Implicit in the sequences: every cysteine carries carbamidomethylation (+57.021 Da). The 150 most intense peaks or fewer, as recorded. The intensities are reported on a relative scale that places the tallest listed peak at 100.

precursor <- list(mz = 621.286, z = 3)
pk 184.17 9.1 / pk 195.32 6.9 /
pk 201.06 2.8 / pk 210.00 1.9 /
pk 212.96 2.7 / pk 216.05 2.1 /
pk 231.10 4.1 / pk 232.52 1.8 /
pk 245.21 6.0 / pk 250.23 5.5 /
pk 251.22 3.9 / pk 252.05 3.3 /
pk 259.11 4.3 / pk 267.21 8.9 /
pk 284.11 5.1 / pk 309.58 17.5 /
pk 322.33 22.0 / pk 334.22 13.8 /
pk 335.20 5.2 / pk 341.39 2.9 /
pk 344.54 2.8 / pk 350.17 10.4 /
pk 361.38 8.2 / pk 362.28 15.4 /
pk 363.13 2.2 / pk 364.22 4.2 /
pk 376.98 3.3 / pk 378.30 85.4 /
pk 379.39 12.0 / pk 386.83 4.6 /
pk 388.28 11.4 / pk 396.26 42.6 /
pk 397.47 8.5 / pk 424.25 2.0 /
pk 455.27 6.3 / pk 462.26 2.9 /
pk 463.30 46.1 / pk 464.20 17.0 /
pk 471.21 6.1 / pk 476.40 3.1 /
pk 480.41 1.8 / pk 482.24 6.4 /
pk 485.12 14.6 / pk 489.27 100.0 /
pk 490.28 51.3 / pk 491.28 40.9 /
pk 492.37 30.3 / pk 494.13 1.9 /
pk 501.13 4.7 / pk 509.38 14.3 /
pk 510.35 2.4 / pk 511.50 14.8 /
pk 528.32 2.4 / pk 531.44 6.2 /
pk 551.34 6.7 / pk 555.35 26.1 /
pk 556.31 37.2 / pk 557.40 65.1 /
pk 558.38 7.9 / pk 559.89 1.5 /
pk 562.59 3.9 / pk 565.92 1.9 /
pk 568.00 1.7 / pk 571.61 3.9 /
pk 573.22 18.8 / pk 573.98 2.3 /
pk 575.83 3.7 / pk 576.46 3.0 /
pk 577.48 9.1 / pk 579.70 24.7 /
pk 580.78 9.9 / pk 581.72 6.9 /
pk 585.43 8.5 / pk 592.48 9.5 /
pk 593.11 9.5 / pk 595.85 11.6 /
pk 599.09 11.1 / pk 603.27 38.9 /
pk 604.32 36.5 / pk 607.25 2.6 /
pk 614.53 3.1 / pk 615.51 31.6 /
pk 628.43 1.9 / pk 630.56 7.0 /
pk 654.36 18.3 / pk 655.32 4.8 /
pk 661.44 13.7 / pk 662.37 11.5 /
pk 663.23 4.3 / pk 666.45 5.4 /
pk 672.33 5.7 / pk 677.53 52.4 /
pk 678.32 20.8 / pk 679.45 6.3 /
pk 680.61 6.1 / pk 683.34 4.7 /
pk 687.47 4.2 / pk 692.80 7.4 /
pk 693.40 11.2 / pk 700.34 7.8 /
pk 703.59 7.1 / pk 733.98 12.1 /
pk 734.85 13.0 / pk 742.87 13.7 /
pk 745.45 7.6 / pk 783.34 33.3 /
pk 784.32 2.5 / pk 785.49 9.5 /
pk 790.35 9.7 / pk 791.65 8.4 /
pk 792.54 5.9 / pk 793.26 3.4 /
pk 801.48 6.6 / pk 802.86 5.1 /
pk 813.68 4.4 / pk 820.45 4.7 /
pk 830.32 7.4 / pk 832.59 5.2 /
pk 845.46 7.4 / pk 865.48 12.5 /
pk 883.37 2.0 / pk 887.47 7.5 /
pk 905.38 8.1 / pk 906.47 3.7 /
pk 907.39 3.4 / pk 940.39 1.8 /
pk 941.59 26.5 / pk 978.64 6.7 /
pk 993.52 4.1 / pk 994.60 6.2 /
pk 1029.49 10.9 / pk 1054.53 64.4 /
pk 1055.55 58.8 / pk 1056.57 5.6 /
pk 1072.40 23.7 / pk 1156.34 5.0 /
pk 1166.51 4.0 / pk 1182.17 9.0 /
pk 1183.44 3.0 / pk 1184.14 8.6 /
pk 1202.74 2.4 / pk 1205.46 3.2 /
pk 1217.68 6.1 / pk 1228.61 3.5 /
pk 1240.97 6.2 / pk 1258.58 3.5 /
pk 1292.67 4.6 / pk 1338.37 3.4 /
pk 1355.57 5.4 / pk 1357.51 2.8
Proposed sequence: RMSMYSQGTPETPTFK isolated at M+1 (confidence 0.50) / RMSMYSQ(+0.98)GTPETPTFK (confidence 0.30) / none of these (confidence 0.20)
The 1 Da shift has two readings: isotope or deamidation.
Explained peaks (best match): 489.27 -> y9^2+ | 593.11 -> y5 | 733.98 -> b13^2+ | 734.85 -> y13-18^2+ | 941.59 -> b8 | 1355.57 -> y12

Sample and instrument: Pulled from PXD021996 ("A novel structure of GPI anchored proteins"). In terms of species, the sample is from Homo sapiens. Tagged CD59 released with PI-PLC, affinity-purified, SDS-PAGE and in-gel trypsin digestion; nano reversed-phase C18 LC-MS/MS on an LTQ Orbitrap Velos. The peptides result from digestion with trypsin. The mass spectrometer used for acquisition was LTQ Orbitrap Velos. The fragment scans are low resolution (about ±0.5 m/z).